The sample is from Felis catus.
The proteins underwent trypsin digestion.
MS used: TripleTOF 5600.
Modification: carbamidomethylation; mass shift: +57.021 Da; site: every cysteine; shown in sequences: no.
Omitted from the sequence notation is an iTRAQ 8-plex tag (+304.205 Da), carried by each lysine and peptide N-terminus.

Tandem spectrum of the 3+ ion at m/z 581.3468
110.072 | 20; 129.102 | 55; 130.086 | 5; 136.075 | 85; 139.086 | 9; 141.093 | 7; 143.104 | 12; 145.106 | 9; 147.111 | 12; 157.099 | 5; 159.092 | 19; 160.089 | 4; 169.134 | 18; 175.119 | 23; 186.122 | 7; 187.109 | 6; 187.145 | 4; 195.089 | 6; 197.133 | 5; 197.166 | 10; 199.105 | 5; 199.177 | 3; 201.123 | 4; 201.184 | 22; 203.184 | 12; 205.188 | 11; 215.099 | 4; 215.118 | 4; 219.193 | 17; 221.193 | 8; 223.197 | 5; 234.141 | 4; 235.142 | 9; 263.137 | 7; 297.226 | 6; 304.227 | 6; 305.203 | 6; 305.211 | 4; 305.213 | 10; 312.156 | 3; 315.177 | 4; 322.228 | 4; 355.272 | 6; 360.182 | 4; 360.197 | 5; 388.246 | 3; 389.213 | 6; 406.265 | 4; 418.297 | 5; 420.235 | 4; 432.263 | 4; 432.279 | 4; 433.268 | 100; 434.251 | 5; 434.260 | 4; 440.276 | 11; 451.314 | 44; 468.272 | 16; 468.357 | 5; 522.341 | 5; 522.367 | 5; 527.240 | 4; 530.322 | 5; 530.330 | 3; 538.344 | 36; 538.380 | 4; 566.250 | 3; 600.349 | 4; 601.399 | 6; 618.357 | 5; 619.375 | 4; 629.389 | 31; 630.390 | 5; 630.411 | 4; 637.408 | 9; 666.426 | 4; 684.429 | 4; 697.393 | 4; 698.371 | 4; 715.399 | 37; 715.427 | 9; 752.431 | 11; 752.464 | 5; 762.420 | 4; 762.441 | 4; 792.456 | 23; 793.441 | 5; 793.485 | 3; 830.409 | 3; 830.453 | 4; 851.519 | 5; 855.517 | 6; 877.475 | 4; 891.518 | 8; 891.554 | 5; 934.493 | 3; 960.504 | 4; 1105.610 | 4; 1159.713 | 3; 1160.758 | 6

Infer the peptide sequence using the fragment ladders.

The precursor, m/z 581.3468 with charge state 3+, has neutral mass 1741.019 Da.

y-ion series, C-terminus onward, starting at 19.018 (water plus a proton):
y1 451.314: +432.296 = K(+304.21)
y2 538.344: +87.030 = S
y3 637.408: +99.064 = V
y4 752.431: +115.023 = D
y5 851.519: +99.088 = V
Last y ion to whole peptide (MH+): 890.51 = an open gap

Take a proton (1.007) as the start and read the b series from the N-terminus:
b1 433.268: +432.261 = Q with the terminal +304.21
b2 530.322: +97.054 = P
b3 629.389: +99.067 = V
b4 792.456: +163.067 = Y
b5 891.518: +99.062 = V
b7 1105.610: +214.092 = a mass that would fit D + V
Delta (MH+ - H2O - last b): 618.41 = an open gap

Spectrum assigned to QPVYVVDVSK (calc. 1741.024 Da).

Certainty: secure
Ions assigned:
136.075  imm. Y
305.211  tag ion
433.268  b1
451.314  y1
530.322  b2
538.344  y2
601.399  a3
629.389  b3
630.390  b3 isotope
637.408  y3
752.431  y4
792.456  b4
851.519  y5
891.518  b5
1105.610  b7